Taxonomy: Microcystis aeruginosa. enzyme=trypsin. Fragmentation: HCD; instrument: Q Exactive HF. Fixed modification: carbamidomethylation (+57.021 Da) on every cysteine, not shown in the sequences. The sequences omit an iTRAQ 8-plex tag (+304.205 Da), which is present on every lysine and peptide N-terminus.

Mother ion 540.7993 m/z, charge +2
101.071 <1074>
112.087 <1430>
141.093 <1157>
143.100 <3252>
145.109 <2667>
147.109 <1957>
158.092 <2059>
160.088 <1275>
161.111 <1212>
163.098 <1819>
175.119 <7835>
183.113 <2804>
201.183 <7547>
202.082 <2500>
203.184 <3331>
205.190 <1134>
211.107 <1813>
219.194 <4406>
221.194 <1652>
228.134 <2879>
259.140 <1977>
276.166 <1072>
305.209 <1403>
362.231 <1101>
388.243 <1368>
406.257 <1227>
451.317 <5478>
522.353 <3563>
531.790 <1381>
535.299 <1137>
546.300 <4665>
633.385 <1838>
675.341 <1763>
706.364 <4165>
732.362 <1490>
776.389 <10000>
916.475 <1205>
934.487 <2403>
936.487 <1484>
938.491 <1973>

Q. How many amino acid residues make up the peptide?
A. The peptide has 7 residues.

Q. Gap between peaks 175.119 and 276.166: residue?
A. The gap comes to 101.047. The residue that fits is threonine (T), residue mass 101.048.

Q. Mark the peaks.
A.
175.119  y(1) +R
276.166  y(2) +T
546.300  y(5) +GNV
675.341  y(6) +E
406.257  b(1) +T
535.299  b(2) +E
706.364  b(4) +GN
158.092  y(1)-17
259.140  y(2)-17
531.790  prec-18(2+)
112.087  Imm-R-17

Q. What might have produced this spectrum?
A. TEGNVTR
Match probability: 98%

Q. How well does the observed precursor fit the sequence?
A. The calculated m/z is 540.8012, so the error is -3.5 ppm.